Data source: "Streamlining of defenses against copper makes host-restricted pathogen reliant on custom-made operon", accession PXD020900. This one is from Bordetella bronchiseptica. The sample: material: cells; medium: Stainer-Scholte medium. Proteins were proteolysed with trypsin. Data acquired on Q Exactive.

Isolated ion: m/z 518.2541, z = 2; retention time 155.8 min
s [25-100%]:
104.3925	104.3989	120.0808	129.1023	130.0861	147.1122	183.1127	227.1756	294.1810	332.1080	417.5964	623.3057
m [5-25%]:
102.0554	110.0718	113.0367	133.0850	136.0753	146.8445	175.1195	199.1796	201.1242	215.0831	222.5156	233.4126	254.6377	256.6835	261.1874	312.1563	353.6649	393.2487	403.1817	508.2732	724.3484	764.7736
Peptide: [Gln->pyro-Glu]-QVTTDDVFK, 99%
PTMs: cyclisation to pyroglutamate on the N-terminus
Elemental formula: C46H70N10O17
Explained intensity: 58%
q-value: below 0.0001
Source protein: Glutaredoxin domain protein (L490_2831, A0ABR4RCJ5)
Residues: 25-33
Organism: Bordetella bronchiseptica
Precursor neutral mass: 1034.494 Da
Order not shown by the fragments: Q1-T3
What each peak is: 147.11 y1, 294.18 y2, 393.25 y3, 508.27 y4, 254.64 y4^2, 623.31 y5, 724.35 y6, 312.16 b3, 129.10 y1-H2O, 130.09 y1-NH3, 183.11 a2, 201.12 internal-VT, 332.11 internal-TDD, 120.08 immonium F